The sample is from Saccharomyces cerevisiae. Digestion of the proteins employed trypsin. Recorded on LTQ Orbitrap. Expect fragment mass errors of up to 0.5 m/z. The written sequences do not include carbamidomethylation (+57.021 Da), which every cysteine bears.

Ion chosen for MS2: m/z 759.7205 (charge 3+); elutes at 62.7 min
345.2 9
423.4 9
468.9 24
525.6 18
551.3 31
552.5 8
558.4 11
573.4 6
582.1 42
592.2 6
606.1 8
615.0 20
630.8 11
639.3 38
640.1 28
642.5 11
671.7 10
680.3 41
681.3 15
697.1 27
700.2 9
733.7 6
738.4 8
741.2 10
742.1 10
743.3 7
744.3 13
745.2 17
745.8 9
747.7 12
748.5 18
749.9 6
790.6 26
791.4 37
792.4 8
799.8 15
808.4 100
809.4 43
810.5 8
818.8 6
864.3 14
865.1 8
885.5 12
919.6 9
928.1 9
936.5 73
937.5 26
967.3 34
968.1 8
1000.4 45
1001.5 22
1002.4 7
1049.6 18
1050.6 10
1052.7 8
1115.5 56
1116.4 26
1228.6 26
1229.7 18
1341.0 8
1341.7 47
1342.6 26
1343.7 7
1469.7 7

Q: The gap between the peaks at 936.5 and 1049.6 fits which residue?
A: The gap equals 113.1 and corresponds to leucine or isoleucine (L/I), which has a residue mass of 113.1.

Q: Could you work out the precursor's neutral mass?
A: The expression (m/z − 1.00728) × 3 evaluates to 2276.140 Da.

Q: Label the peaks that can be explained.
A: y3 (423.4), y4 (551.3), y5 (680.3), y6 (808.4), y7 (936.5), y7^2+ (468.9), y8 (1049.6), y9^2+ (582.1), y10^2+ (639.3), y13^2+ (818.8), y16^2+ (967.3), b3 (345.2), b6 (642.5), b8 (885.5), b9 (1000.4), b10 (1115.5), b10^2+ (558.4), b11 (1228.6), b11^2+ (615.0), b12 (1341.7), b12^2+ (671.7), b13 (1469.7), b14^2+ (799.8), b15^2+ (864.3), b16^2+ (928.1), b7-18 (738.4), b14-18^2+ (790.6), y11^2+ or y17^3+ (697.1), y4 13C (552.5), y5 13C (681.3), y6 13C (809.4), y7 13C (937.5), y8 13C (1050.6), b10 13C (1116.4), b11 13C (1229.7), b12 13C (1342.6)

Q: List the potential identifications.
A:
  STRPTVNEDDLLKQEQFTR: 0.99

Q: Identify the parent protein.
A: Vacuolar protein sorting-associated protein 4 (VPS4, P52917), residues 412 to 430.

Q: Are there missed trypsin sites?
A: 1 left uncut: after K13.

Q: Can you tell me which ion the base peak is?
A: mz=808.4; ion=y6; description=the last 6 residues (QEQFTR), charge 1+